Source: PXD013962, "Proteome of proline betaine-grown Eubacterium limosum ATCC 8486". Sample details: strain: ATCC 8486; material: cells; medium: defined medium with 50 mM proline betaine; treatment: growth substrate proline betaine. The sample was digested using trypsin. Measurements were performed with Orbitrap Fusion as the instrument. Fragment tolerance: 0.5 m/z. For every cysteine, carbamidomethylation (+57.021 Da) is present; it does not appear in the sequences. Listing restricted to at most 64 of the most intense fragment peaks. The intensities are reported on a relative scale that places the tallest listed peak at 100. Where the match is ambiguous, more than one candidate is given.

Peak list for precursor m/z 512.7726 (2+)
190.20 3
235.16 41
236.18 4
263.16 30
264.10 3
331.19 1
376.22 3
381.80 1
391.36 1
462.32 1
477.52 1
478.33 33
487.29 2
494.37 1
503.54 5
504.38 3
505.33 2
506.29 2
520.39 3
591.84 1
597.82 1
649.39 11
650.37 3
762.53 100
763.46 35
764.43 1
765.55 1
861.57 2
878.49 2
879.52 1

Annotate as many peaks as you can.
y4+ at 520.39, y5+ +E at 649.39, y6+ +L at 762.53, b2+ +YV at 263.16, b3+ +L at 376.22, b4+ +E at 505.33, b7+ +EML at 878.49, b4-H2O+ at 487.29, a2+ at 235.16, y5+ iso1 at 650.37, y6+ iso1 at 763.46, b7+ iso1 at 879.52

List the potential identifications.
YVLEEMLK
Confidence: very high

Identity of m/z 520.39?
The signal at m/z 520.39 corresponds to y4+, namely the last 4 residues (EMLK), charge 1+.

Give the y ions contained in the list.
y4, y5 and y6.

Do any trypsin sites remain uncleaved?
The peptide contains none.